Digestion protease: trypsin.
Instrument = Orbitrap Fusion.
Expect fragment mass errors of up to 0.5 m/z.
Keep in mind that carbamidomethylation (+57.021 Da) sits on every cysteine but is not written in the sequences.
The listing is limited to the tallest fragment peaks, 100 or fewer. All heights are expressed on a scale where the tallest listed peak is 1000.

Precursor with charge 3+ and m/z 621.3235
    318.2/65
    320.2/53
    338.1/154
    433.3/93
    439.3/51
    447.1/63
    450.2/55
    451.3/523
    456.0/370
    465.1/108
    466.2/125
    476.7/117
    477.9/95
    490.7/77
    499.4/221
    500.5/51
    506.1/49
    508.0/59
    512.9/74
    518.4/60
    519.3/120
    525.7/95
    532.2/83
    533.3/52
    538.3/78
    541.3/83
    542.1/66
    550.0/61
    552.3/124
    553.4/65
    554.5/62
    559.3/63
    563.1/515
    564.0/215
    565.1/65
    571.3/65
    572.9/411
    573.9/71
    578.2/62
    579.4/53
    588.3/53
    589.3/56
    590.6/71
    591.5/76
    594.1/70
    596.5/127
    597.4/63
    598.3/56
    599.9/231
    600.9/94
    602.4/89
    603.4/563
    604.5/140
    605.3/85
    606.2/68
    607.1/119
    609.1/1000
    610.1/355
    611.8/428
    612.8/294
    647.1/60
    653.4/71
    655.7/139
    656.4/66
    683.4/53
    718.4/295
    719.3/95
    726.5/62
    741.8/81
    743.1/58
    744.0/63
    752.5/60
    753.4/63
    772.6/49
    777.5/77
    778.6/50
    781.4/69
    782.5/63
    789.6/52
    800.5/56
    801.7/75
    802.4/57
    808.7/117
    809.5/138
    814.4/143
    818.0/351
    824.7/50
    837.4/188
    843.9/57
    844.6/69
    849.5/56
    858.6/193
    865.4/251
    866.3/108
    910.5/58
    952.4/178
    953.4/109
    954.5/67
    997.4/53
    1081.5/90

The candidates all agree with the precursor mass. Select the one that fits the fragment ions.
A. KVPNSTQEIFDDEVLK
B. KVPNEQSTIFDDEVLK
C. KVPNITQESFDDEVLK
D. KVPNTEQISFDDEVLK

KVPNITQESFDDEVLK, labeled C. A count of matched b and y ions gives 13 for A, 12 for B, 23 for C and 18 for D.

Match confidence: 99%
Matched peaks:
y7(2+)	433.3
b4	439.3
b8(2+)	456.0
y8(2+)	476.7
b9(2+)	499.4
y9(2+)	541.3
b5	552.3
b10(2+)	572.9
y5	603.4
y5 isotope	604.5
b6	653.4
y11(2+)	655.7
y6	718.4
y6 isotope	719.3
b7	781.4
y14(2+)	818.0
b15(2+) or y15-H2O(2+)	858.6
y7	865.4
y7 isotope	866.3
b8	910.5
y8	952.4
y8 isotope	953.4
b9	997.4
y9	1081.5